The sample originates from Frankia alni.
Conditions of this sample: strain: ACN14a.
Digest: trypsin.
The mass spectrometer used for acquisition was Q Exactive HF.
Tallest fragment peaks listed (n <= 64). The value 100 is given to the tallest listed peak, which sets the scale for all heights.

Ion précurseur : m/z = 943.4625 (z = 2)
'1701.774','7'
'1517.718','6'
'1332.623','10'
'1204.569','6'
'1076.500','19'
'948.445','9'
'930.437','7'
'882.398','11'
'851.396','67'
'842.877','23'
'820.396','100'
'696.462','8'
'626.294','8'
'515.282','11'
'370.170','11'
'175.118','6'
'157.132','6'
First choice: ALPSGQQQQQPGGETFGR [highly likely, 90%]
PTMs: none
Calculated mass: 1884.9078 Da
Mass error: +1.4 ppm
Matched intensity: 88%
Taxon: Frankia alni
Measured neutral mass: 1884.910 Da
Assignments:
157.13 → a2
175.12 → y1
370.17 → PSGQ internal
820.40 → y8
842.88 → y16-NH3^2
851.40 → y16^2
930.44 → y9-H2O
948.45 → y9
1076.50 → y10
1204.57 → y11
1332.62 → y12
1517.72 → y14
1701.77 → y16